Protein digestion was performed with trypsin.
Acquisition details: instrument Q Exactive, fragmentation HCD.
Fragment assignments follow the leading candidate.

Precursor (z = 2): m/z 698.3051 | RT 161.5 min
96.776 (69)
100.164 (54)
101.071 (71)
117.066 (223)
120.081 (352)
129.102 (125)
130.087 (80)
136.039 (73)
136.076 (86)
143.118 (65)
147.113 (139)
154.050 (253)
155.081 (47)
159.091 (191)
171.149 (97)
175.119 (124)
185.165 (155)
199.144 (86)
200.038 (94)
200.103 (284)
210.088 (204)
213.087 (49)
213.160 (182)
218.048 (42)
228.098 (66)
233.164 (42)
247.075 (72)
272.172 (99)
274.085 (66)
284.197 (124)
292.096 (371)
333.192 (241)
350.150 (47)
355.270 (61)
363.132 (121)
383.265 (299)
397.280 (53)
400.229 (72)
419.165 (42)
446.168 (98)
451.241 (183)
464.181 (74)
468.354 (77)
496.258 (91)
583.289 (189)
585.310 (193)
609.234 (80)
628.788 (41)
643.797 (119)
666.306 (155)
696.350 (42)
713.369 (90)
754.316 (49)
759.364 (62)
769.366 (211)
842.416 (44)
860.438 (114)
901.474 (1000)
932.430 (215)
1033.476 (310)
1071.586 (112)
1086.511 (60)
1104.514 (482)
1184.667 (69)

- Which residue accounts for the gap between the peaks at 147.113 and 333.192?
  Gap 186.079: tryptophan (W), residue mass 186.079.

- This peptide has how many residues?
  It has 10 residues.

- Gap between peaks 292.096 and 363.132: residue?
  For a gap of 71.036, the match is alanine (A), with residue mass 71.037.

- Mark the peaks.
  147.113,y1 +K
333.192,y2 +W
496.258,y3 +Y
583.289,y4 +S
769.366,y5 +W
932.430,y6 +Y
1033.476,y7 +T
1104.514,y8 +A
292.096,b2 +[Carbamidomethyl]-SM[Oxidation]
363.132,b3 +A
464.181,b4 +T
129.102,y1-18
130.087,y1-17
1086.511,y8-18
228.098,b2-64
274.085,b2-18
446.168,b4-18
609.234,b5-18
117.066,a1
666.306,precursor-64^2+
136.076,Y immonium
159.091,W immonium

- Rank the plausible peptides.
  [Carbamidomethyl]-SM[Oxidation]ATYWSYWK
Probability correct: 85%
Competing matches: something else - 15%